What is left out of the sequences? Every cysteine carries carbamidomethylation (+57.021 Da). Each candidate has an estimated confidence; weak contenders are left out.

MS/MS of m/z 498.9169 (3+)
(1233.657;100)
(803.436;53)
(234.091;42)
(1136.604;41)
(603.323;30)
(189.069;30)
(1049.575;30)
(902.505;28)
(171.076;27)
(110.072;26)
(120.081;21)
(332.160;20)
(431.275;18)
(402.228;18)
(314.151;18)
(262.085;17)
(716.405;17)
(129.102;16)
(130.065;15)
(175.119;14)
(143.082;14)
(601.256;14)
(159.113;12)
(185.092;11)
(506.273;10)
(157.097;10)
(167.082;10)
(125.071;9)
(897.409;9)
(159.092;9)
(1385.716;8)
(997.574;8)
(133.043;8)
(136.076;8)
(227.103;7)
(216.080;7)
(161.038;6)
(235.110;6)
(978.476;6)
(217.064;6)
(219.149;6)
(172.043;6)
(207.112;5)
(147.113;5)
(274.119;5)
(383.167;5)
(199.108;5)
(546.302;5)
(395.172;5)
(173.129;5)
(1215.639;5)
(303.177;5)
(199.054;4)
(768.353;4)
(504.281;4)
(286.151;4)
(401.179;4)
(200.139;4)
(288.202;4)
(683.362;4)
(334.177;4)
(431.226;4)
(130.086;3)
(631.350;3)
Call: CTPSFVSLGDKQR, probability 99%
Chemical formula: C63H103N19O21S
Mass error: -0.5 ppm
Bond coverage: 11 of 12
Measured neutral mass: 1493.729 Da
Stretches of unproven order: C1-T2
Peak identities: 120.08 immonium F; 133.04 a1; 157.10 int(PS-CO); 167.08 int(PS-H2O); 175.12 y1; 185.09 int(PS); 199.11 int(TP); 207.11 int(SF-CO); 234.09 a2; 235.11 int(SF); 262.09 b2; 286.15 y2-NH3; 303.18 y2; 314.15 int(PSF-H2O); 332.16 int(PSF); 334.18 int(SFV); 431.23 int(PSFV); 431.28 y3; 546.30 y4; 603.32 y5; 716.41 y6; 803.44 y7; 902.51 y8; 1049.58 y9; 1136.60 y10; 1215.64 y11-H2O; 1233.66 y11

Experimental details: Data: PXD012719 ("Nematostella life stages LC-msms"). Taxonomy: Nematostella vectensis. The digestion used trypsin. Which instrument? Q Exactive. These are deconvoluted peaks, so an ion of higher charge, the precursor included, can appear at its 1+ m/z.